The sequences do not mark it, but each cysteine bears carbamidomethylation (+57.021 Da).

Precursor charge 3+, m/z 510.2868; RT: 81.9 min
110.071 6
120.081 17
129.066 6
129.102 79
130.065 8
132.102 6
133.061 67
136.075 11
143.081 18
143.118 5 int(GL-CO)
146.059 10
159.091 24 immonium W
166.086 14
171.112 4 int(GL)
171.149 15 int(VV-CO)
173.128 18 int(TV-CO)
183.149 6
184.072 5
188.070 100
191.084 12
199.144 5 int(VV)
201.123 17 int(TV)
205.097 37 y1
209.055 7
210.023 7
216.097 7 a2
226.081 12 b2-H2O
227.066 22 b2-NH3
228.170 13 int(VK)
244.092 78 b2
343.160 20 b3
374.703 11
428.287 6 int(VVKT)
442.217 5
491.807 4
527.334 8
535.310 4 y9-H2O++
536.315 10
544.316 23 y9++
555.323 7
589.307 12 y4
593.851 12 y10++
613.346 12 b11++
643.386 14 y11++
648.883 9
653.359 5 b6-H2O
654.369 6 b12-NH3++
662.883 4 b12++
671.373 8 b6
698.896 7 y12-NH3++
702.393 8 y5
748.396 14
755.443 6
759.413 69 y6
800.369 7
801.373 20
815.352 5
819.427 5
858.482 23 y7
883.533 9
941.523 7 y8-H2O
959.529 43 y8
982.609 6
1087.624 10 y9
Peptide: DQVVKTVGLREVW - 99%
Modifications: none | Molecular formula: C69H113N19O20 | Error: -1.5 ppm | Share of listed intensity explained: 52% | Bonds covered: 10 of 12 | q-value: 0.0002 | Protein: Radixin (RDX, P35241) | Location: 31-43 | Measured neutral mass: 1527.839 Da

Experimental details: The specimen is from Homo sapiens. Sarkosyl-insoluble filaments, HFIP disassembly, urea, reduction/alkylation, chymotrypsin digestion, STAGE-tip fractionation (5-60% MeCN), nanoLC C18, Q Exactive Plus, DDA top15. Recorded for this sample: material: prefrontal cortex, sarkosyl-insoluble filament extract; clinical group: FTLD-TDP type C; extract: sarkosyl-insoluble, chymotrypsin digest; fraction: 4. enzyme=chymotrypsin. Mass spectrometer: Q Exactive Plus. Fragmentation method: HCD.